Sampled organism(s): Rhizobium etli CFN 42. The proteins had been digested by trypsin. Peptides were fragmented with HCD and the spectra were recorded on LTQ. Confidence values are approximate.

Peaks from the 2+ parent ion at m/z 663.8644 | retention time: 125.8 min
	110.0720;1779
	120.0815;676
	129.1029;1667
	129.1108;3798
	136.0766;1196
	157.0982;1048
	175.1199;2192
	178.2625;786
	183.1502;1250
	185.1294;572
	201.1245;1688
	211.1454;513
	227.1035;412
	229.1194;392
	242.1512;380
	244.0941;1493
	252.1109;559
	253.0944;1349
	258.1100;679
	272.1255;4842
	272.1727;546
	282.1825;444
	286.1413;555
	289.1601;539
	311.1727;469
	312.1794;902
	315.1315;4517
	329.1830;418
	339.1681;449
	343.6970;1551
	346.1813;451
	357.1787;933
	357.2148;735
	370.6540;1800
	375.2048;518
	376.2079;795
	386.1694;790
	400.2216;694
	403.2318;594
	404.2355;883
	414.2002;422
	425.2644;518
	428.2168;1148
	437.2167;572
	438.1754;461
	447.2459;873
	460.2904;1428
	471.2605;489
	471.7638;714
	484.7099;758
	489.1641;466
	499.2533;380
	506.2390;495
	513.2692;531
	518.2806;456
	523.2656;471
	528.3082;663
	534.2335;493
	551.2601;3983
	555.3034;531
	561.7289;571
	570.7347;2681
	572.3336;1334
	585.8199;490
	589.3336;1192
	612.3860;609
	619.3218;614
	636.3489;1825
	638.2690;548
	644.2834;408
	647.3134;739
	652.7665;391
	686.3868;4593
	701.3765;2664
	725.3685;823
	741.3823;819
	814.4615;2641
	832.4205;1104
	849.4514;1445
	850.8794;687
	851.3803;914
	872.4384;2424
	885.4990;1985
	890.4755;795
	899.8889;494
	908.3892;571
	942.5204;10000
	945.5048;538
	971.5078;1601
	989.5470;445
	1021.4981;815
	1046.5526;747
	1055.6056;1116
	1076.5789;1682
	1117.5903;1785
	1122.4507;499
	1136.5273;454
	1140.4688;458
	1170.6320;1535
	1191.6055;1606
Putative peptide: GVDIGAIEFIHR 0.99
Chemical formula: C60H95N17O17
Calculated mass: 1325.7092 Da
Matched intensity: 34%
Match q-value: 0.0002
Source protein: Probable sugar ABC transporter, ATP-binding protein (RHE_CH00188, Q2KDS4)
Position in protein: 433-444
Species: Rhizobium etli
Observed mass: 1325.714 Da
What each peak is: 175.1199 (y1) | 312.1794 (y2) | 425.2644 (y3) | 572.3336 (y4) | 701.3765 (y5) | 814.4615 (y6) | 885.4990 (y7) | 942.5204 (y8) | 471.7638 (y8++) | 1055.6056 (y9) | 528.3082 (y9++) | 1170.6320 (y10) | 585.8199 (y10++) | 157.0982 (b2) | 272.1255 (b3) | 513.2692 (b6) | 555.3034 (y4-NH3) | 129.1029 (a2) | 242.1512 (int IGA) | 286.1413 (int DIG) | 357.1787 (int DIGA) | 110.0720 (immonium H) | 120.0815 (immonium F)